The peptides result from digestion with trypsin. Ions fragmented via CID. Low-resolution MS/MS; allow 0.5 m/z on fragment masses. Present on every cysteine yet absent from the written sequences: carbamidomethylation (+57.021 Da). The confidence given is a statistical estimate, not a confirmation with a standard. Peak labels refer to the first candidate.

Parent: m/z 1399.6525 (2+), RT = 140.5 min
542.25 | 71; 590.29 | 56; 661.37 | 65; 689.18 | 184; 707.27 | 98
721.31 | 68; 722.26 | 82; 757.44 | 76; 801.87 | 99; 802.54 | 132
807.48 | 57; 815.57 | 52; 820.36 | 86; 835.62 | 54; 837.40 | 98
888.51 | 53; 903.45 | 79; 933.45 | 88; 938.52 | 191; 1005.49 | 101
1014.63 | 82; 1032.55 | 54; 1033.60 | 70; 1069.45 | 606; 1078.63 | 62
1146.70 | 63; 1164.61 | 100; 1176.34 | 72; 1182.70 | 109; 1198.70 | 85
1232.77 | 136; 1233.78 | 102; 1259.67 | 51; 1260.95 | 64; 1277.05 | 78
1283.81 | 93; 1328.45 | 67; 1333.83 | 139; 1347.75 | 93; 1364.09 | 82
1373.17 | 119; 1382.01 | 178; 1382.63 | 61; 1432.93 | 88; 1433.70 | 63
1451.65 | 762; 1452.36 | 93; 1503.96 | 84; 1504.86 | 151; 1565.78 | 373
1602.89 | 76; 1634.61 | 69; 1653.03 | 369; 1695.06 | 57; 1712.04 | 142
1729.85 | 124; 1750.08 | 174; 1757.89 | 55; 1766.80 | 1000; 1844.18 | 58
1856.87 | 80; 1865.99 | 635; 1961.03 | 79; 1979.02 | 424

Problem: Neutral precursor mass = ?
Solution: By the relation M = (m/z − 1.00728) × 2, M is 2797.290 Da.

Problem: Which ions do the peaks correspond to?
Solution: 1766.80: y16, 1451.65: y13, 1865.99: y17, 1069.45: y9, 1979.02: y18, 1565.78: y14, 1653.03: y15, 938.52: y8, 689.18: b6-H2O, 1712.04: b16-H2O, 802.54: b7-H2O, 1729.85: b16, 1182.70: y10, 1164.61: y10-H2O, 837.40: y7, 707.27: b6, 1347.75: b12, 1283.81: y11, 933.45: b8, 820.36: b7, 1014.63: b9-H2O, 722.26: y6, 1961.03: y18-H2O, 1634.61: y15-H2O, 1146.70: b10, 590.29: b5-H2O, 1032.55: b9

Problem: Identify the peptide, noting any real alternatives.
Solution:
  EEGYEVILVNSNPATIMTDTEMADR: 0.99

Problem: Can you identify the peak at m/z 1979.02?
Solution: m/z 1979.02 is identified as y18, representing the last 18 residues (LVNSNPATIMTDTEMADR), charge 1+.

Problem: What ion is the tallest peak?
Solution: m/z 1766.80 is due to y16, that is, the last 16 residues (NSNPATIMTDTEMADR), charge 1+.

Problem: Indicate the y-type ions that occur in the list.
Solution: y6, y7, y8, y9, y10, y11, y13, y14, y15, y16, y17 and y18.

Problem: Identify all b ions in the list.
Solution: b6, b7, b8, b9, b10, b12 and b16.